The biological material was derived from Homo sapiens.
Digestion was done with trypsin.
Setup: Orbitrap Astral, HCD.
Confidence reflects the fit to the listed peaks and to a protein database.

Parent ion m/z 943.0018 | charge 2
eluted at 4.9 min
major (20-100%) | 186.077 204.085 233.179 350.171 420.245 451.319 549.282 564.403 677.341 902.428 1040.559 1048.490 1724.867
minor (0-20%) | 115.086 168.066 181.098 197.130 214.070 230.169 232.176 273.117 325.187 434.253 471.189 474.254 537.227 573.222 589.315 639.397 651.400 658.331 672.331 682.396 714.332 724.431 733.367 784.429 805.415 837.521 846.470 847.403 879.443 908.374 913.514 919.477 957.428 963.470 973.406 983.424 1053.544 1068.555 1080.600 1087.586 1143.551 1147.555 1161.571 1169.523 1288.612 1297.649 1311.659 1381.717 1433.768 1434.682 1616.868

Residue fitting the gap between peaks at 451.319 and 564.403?
The interval measures 113.084 and matches leucine or isoleucine (L/I), residue mass 113.084.

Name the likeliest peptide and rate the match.
[+304.2071]-DEQGAENLC[+57.0215]IK[+304.2071]
How sure: 99%

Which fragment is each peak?
420.245 is b1, 451.319 is y1, 549.282 is b2, 564.403 is y2, 677.341 is b3, 724.431 is y3, 837.521 is y4, 1048.490 is b7, 1080.600 is y6, 1143.551 is b8-H2O, 1161.571 is b8, 1434.682 is b10

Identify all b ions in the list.
b1, b2, b3, b7, b8 and b10.

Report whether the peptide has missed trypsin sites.
No, none.

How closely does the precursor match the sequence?
The theoretical value, m/z 943.0027, yields a relative error of -0.9 ppm.

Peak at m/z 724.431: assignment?
m/z 724.431 is y3: the last 3 residues (CIK), charge 1+.